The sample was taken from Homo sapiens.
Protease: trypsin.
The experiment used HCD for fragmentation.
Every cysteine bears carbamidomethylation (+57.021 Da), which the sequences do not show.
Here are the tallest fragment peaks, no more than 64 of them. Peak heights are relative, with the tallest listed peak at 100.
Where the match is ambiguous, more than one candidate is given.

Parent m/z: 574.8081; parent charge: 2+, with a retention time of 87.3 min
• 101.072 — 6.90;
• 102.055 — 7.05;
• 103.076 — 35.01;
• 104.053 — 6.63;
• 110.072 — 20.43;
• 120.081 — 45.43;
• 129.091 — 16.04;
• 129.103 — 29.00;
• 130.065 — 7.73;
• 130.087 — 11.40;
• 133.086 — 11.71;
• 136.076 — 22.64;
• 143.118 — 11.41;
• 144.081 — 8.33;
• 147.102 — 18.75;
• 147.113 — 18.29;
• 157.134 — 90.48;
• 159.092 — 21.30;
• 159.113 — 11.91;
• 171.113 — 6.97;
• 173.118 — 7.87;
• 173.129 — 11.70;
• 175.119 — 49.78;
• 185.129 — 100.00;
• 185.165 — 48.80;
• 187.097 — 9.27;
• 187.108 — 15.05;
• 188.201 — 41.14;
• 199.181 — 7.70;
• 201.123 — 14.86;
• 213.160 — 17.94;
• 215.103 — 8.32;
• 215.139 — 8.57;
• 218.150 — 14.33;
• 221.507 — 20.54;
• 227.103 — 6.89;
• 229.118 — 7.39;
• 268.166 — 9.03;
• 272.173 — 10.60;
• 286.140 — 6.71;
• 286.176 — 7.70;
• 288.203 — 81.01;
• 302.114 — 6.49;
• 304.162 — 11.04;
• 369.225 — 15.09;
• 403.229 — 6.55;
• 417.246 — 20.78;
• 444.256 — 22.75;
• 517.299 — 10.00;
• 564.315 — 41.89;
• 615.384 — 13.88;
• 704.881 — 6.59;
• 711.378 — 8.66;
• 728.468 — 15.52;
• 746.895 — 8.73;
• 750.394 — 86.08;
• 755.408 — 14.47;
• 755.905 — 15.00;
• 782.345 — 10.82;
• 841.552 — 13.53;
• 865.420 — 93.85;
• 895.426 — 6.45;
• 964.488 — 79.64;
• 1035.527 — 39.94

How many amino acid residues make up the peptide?
9 residues.

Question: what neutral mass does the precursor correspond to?
Evaluating 2 × (m/z − 1.00728) gives 1147.602 Da.

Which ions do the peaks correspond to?
  175.12 y1
  304.16 y2
  417.25 y3
  564.32 y4
  750.39 y5
  865.42 y6
  964.49 y7
  1035.53 y8
  185.13 b2
  157.13 a2
  143.12 internal-AV-CO
  171.11 internal-AV
  187.11 internal-VD-CO
  215.10 internal-VD
  286.14 internal-AVD
  302.11 internal-DW
  102.06 imm E
  120.08 imm F
  159.09 imm W

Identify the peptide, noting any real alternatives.
LAVDWFLER
How sure: near certain

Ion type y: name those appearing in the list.
y1, y2, y3, y4, y5, y6, y7 and y8.

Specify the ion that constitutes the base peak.
m/z 185.129 is b2: the first 2 residues (LA), charge 1+.

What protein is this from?
Probable ribonuclease ZC3H12C (ZC3H12C, Q9C0D7), residues 272 to 280.